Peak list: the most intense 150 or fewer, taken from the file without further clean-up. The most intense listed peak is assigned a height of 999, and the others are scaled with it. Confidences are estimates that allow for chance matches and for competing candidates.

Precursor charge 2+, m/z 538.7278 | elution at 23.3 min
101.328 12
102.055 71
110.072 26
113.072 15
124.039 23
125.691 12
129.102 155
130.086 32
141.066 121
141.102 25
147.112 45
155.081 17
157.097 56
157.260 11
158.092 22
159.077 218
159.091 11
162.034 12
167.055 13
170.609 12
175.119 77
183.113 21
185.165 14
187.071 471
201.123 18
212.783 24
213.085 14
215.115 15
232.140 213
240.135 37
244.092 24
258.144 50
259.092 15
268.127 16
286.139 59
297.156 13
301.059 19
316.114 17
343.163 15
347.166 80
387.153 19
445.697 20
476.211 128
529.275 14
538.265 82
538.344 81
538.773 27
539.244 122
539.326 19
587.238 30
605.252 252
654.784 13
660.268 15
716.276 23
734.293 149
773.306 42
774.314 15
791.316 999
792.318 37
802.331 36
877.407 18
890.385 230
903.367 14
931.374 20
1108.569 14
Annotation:
m/z 175.119: y1+ +R
m/z 232.140: y2+ +G
m/z 347.166: y3+ +D
m/z 476.211: y4+ +E
m/z 605.252: y5+ +E
m/z 734.293: y6+ +E
m/z 791.316: y7+ +G
m/z 890.385: y8+ +V
m/z 445.697: y8++
m/z 187.071: b2+ +GE
m/z 286.139: b3+ +V
m/z 343.163: b4+ +G
m/z 158.092: y1-NH3+
m/z 215.115: y2-NH3+
m/z 587.238: y5-H2O+
m/z 773.306: y7-H2O+
m/z 387.153: y7-H2O++
m/z 268.127: b3-H2O+
m/z 159.077: a2+
m/z 258.144: a3+
m/z 129.102: int VG-CO
m/z 157.097: int VG
m/z 259.092: int EE
m/z 316.114: int GEE
m/z 102.055: Imm-E
m/z 774.314: y7-H2O+ 13C
m/z 792.318: y7+ 13C
Interpretation: GEVGEEEDGR (confidence 0.99)
PTMs: none
Matched intensity: 76%
Bonds covered: 8 of 9
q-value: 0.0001
Protein match: Cholecystokinin receptor type A (Cckar, O08786)
Species: Mus musculus
Stretches of unproven order: G1-E2

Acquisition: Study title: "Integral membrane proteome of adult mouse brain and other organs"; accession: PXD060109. The biological source of the sample is Mus musculus. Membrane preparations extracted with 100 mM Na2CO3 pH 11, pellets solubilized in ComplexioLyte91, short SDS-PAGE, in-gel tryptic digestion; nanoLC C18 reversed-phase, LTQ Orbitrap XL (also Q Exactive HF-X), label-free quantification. Recorded for this sample: genotype: wild type; material: kidney; extract: integral membrane fraction (carbonate-extracted); time: adult. Proteins were cut into peptides with trypsin.